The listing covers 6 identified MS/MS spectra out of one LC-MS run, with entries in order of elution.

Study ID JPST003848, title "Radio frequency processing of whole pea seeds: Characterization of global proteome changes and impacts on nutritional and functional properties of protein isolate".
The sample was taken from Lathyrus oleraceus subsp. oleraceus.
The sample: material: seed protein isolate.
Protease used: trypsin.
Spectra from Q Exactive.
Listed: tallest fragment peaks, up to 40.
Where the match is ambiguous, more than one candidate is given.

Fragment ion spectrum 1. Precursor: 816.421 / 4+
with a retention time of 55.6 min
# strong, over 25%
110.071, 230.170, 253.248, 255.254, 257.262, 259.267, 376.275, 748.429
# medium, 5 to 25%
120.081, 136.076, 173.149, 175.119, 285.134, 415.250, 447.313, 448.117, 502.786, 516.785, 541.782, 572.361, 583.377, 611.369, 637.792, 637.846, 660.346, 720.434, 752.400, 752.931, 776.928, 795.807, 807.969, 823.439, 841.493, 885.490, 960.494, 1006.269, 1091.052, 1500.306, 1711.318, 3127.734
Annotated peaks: 110.071 immonium H | 120.081 immonium F | 136.076 immonium Y | 230.170 intact tag | 376.275 y1 | 415.250 b2 | 447.313 y2 | 516.785 b7^2+ | 583.377 a4 | 611.369 b4 | 720.434 a5 | 748.429 b5 | 752.400 y5 | 823.439 y6 | 885.490 b6 | 960.494 y7
Candidate: [+229.1629]-GQPVHHFVGTSTFSEYTVVHAGC[+45.9877]VAK[+229.1629] (fairly high, 90%)

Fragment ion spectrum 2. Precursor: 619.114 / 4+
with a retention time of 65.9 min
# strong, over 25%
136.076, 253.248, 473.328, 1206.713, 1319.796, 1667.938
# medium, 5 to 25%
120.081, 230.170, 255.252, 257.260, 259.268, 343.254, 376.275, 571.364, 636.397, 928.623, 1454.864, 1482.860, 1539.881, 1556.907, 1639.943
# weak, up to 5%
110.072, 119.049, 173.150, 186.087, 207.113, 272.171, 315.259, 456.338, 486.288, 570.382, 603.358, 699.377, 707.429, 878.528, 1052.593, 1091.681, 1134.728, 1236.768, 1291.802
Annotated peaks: 136.076 immonium Y | 186.087 GQ internal | 230.170 intact tag | 315.259 a1 | 343.254 b1 | 376.275 y1 | 456.338 b2 | 473.328 y2 | 571.364 b3 | 636.397 y3 | 707.429 y4 | 928.623 b4 | 1091.681 b5 | 1206.713 b6 | 1291.802 a7 | 1319.796 b7 | 1454.864 a8 | 1482.860 b8 | 1539.881 b9 | 1639.943 a10 | 1667.938 b10
Candidate: (+229.16)-LIDK(+229.16)YDLYGQVAYPK(+229.16) (high, 99%)
Modifications: a TMT 6/10/11-plex tag on the N-terminus, a TMT 6/10/11-plex tag on K4 and a TMT 6/10/11-plex tag on K15
Calculated mass: 2472.4237 Da
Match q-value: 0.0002

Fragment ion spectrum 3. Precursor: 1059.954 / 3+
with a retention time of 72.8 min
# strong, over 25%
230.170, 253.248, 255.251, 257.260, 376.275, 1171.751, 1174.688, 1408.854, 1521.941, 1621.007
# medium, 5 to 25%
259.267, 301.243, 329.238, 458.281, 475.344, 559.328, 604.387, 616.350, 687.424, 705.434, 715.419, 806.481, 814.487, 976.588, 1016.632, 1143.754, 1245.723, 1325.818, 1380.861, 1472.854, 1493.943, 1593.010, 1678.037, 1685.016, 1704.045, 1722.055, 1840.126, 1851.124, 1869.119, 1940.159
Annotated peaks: 230.170 intact tag | 301.243 a1 | 329.238 b1 | 376.275 y1 | 458.281 b2 | 475.344 y2 | 559.328 b3 | 604.387 y3 | 616.350 b4 | 687.424 y4-H2O | 705.434 y4 | 715.419 b5 | 806.481 y5 | 814.487 b6 | 976.588 y7 | 1143.754 a7 | 1171.751 b7 | 1174.688 y9 | 1245.723 y10 | 1325.818 b9 | 1408.854 b10-CH4SO | 1472.854 b10 | 1521.941 b11-CH4SO | 1621.007 b12-CH4SO | 1685.016 b12 | 1722.055 b13-CH4SO | 1869.119 b14-CH4SO | 1940.159 b15-CH4SO
Candidate: (+229.16)-VETGVVK(+229.16)PGM(+15.99)LVTFAPTGLTTEVK(+229.16) (high, 99%)
Modifications: a TMT 6/10/11-plex tag on the N-terminus, a TMT 6/10/11-plex tag on K7, oxidation on M10 and a TMT 6/10/11-plex tag on K24
Calculated mass: 3176.8339 Da
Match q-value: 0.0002

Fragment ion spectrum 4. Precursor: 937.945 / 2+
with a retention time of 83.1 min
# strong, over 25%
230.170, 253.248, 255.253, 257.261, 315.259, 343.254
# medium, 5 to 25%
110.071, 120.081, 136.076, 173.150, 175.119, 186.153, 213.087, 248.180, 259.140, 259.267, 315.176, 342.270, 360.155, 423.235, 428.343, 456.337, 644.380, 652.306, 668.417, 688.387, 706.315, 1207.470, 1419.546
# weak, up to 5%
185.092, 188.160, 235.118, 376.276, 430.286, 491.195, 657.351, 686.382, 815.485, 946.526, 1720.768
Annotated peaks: 120.081 immonium F | 175.119 y1 | 230.170 intact tag | 259.140 y2-NH3 | 315.259 a1 | 343.254 b1 | 360.155 PDF internal | 423.235 y3 | 428.343 a2 | 456.337 b2 | 491.195 PDFM internal | 652.306 y6 | 668.417 b4 | 815.485 b5 | 946.526 b6 | 1207.470 y10 | 1419.546 y12
Candidate: [+229.1629]-IIPDFMC[+45.9877]QGGDFTR (fairly high, 90%)
Protein: Peptidyl-prolyl cis-trans isomerase (KIW84_030269, A0A9D5ATP2)
Location: 92-105
Taxon: Pisum sativum

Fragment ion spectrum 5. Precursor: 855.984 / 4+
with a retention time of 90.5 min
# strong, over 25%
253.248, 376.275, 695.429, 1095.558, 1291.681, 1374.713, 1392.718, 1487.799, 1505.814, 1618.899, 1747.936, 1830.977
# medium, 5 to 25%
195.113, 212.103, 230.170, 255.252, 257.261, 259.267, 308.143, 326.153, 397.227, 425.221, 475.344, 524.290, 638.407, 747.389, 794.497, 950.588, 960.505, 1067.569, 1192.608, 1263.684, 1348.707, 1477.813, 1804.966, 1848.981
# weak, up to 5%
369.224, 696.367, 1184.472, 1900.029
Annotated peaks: 195.113 PP internal | 230.170 intact tag | 326.153 PPM internal | 376.275 y1 | 425.221 PPMV internal | 475.344 y2 | 524.290 PPMVV internal | 638.407 y3 | 695.429 y4 | 794.497 y5 | 950.588 y7 | 1067.569 a5 | 1095.558 b5 | 1192.608 b6 | 1263.684 a7 | 1291.681 b7 | 1374.713 b8-H2O | 1392.718 b8 | 1477.813 a9 | 1487.799 b9-H2O | 1505.814 b9 | 1618.899 b10 | 1747.936 b11 | 1830.977 b12-H2O | 1848.981 b12
Candidate: [+229.1629]-K[+229.1629]ETC[+45.9877]EPVTIIETPPMVVVGVVGYVK[+229.1629] (fairly high, 90%)
Protein: 60S ribosomal protein L3 (KIW84_065169, A0A9D4WFY5)
Location: 70-94
Taxon: Pisum sativum

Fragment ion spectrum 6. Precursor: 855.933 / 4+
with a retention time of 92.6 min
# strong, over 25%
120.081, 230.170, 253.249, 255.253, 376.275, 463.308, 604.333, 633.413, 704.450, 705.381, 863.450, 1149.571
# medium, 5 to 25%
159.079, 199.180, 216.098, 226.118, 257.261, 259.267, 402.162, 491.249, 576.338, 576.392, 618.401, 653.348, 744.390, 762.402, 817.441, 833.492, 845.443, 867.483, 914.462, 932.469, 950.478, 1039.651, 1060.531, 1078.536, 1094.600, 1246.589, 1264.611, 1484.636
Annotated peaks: 120.081 immonium F | 216.098 SQ internal | 230.170 intact tag | 376.275 y1 | 402.162 SQAD internal | 463.308 y2 | 491.249 b2 | 576.338 a3 | 576.392 y3 | 604.333 b3 | 633.413 y4 | 704.450 y5 | 705.381 b4 | 744.390 b5-H2O | 762.402 b5 | 833.492 y6 | 845.443 b6-H2O | 863.450 b6 | 932.469 b7-H2O | 950.478 b7 | 1060.531 b8-H2O | 1078.536 b8 | 1094.600 y9 | 1149.571 b9 | 1246.589 b10-H2O | 1264.611 b10 | 1484.636 b12
Candidate: [+229.1629]-NM[+15.9949]ITGTSQADC[+45.9877]AVLIIDSTTGGFEAGISK[+229.1629] (fairly high, 90%)